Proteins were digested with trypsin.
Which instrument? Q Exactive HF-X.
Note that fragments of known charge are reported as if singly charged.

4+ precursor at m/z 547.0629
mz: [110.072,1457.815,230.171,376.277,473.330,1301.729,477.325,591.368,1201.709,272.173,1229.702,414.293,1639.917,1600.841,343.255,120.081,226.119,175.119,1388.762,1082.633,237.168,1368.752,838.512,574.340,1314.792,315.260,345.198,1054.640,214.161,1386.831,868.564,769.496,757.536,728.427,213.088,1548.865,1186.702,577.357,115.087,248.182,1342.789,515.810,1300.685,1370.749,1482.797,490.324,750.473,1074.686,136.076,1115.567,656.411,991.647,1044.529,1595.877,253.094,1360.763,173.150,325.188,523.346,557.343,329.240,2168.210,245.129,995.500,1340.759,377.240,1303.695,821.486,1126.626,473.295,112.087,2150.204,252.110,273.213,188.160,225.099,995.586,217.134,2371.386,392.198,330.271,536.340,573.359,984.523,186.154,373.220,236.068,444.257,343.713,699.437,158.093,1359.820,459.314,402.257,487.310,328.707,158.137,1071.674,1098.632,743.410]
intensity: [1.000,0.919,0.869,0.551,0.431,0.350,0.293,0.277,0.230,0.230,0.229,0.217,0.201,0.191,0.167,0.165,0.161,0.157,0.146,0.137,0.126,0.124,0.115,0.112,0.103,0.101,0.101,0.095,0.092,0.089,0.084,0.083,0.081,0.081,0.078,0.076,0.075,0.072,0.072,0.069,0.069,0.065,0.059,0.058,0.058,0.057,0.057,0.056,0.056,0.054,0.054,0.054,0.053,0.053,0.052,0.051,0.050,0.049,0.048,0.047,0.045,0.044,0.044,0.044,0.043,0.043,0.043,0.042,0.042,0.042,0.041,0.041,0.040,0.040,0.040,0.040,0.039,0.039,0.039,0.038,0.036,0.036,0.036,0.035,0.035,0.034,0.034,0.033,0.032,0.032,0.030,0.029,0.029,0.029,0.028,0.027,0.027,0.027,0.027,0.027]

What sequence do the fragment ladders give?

A precursor at m/z 547.0629 with charge 4+ means a neutral mass of 2184.222 Da.

Take water plus a proton (19.018) as the start and read the y series from the C-terminus:
y1 376.277: +357.259 = K(+229.16)
y2 477.325: +101.048 = T
y3 591.368: +114.043 = N
y4 728.427: +137.059 = H
How far from the last y ion to MH+? 1456.80 = an unread stretch

b ions, from the N-terminus, starting at a proton (1.007):
b1 343.255: +342.248 = L/I with the terminal +229.16
b2 414.293: +71.038 = A
b ion 838.512: +424.219 = an unread stretch
b ion 1082.633: +244.121 = a gap consistent with F + P, or L/I + M
b ion 1229.702: +147.069 = F
b ion 1342.789: +113.087 = L/I
b ion 1457.815: +115.026 = D

These steps get as far as [TMT6plex]-LA<gap 424.219><gap 244.121>FLDHNTK[TMT6plex], leaving the gaps open. Read L as L or I.

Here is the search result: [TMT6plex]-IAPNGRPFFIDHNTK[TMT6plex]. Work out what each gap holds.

The gap of 424.219 is PNGR, calculated 424.218.
The gap of 244.121 is PF, calculated 244.121.
Total: 2184.221 Da calculated, 2184.222 Da from the precursor.

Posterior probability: 99%
Assigned peaks: imm H (110.072); imm R-17 (112.087); imm F (120.081); PF-28 internal (217.134); DH-28 internal (225.099); whole tag (230.171); PF internal (245.129); HN internal (252.110); DH internal (253.094); a1 (315.260); b1 (343.255); y1 (376.277); PFF internal (392.198); b2 (414.293); y2-18 (459.314); y2 (477.325); y3-18 (573.359); y3-17 (574.340); y3 (591.368); y4 (728.427); y10-18(2+) (743.410); b6-17 (821.486); b6 (838.512); a8 (1054.640); b8 (1082.633); a9 (1201.709); b9 (1229.702); a10 (1314.792); b10 (1342.789); b11 (1457.815)